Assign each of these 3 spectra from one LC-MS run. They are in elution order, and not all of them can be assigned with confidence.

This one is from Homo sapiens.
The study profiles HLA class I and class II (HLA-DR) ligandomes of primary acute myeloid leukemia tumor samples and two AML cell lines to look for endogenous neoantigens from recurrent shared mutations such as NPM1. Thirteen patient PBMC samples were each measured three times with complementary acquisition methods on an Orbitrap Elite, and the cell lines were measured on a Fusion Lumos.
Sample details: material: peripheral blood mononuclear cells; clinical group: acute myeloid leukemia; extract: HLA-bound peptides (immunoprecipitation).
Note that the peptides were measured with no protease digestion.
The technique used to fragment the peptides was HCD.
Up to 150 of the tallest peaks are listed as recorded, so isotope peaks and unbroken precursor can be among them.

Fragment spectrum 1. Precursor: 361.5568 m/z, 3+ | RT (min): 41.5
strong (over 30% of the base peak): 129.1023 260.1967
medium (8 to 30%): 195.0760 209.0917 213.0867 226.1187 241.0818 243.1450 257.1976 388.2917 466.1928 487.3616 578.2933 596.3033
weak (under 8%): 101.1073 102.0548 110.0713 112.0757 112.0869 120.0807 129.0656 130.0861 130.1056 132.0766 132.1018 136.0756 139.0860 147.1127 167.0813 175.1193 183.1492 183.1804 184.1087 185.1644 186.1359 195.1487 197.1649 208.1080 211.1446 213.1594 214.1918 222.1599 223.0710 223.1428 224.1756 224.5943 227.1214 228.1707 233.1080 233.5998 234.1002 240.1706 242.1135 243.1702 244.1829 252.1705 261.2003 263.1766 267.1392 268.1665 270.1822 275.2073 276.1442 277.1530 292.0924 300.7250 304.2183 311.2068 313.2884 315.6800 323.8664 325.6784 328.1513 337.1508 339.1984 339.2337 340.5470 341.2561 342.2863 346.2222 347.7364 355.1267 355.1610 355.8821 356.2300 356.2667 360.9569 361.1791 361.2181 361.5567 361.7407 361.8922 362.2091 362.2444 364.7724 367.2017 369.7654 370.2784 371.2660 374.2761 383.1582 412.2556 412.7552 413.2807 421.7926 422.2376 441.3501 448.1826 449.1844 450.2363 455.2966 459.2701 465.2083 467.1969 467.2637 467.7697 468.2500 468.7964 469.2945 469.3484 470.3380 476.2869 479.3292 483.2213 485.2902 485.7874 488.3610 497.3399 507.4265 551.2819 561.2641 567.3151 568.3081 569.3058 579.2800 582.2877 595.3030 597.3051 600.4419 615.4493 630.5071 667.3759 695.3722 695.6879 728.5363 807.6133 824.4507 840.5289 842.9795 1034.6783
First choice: QAPEGLKVKL, 0.60 / QPAEGLKVKL, 0.10 / QAPEGLVKKL, 0.05 / anything else, 0.25
Two adjacent residues could be the other way round.
Precursor neutral mass: 1081.649 Da
Annotation (best match): 101.1073 (K immonium), 102.0548 (E immonium), 132.1018 (y1), 243.1702 (y2-NH3), 244.1829 (y4^2), 260.1967 (y2), 261.2003 (y2 M+1), 300.7250 (y5^2), 341.2561 (y3-H2O), 355.1610 (APEG internal), 355.8821 (prec-NH3^3), 356.2667 (KVK internal), 361.5567 (prec^3), 361.8922 (prec^3 M+1), 465.2083 (b5-H2O), 466.1928 (b5-NH3), 467.1969 (b5-NH3 M+1), 468.7964 (y9-H2O^2), 469.2945 (y9-H2O^2 M+1), 469.3484 (y4-H2O), 470.3380 (y4-NH3), 476.2869 (b9^2), 483.2213 (b5), 487.3616 (y4), 488.3610 (y4 M+1), 568.3081 (a6), 578.2933 (b6-H2O), 579.2800 (b6-NH3), 596.3033 (b6), 597.3051 (b6 M+1), 600.4419 (y5)

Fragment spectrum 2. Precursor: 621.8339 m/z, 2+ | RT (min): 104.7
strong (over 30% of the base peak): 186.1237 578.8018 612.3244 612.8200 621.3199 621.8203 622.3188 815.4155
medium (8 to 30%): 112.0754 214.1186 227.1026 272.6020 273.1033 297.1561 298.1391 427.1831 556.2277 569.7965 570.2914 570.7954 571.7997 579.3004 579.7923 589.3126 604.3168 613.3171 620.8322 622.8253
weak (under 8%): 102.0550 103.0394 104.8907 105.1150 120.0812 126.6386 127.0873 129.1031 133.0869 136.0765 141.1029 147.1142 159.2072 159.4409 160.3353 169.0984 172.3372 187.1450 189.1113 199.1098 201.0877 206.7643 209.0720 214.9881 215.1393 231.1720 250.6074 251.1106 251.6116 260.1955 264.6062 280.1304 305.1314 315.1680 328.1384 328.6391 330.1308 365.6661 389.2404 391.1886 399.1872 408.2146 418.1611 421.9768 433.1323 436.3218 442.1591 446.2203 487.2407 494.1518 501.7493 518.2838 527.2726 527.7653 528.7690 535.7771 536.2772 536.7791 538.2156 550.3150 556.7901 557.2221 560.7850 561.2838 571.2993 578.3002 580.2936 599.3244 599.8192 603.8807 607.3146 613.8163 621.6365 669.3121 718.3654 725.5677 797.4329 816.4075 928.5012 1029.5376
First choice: none found
Precursor neutral mass: 1241.653 Da

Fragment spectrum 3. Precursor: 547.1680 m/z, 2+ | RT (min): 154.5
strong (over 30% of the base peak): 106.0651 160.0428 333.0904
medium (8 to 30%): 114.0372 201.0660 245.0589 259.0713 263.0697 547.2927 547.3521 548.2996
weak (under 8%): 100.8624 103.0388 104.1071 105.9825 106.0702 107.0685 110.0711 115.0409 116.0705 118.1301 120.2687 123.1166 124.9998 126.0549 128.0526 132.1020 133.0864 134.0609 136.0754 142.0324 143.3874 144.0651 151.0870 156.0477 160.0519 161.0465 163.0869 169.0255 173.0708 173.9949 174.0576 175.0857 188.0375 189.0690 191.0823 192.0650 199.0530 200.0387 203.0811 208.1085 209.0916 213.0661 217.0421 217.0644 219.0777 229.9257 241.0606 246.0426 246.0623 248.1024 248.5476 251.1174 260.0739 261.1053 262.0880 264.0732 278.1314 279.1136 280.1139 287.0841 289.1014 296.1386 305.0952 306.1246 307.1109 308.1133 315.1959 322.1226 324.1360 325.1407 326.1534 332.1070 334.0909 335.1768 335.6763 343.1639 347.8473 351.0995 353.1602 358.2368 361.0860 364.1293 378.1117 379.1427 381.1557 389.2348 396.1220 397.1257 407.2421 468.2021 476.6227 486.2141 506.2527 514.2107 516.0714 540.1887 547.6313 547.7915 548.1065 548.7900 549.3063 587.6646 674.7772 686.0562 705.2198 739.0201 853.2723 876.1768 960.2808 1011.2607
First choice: unidentified
Precursor neutral mass: 1092.321 Da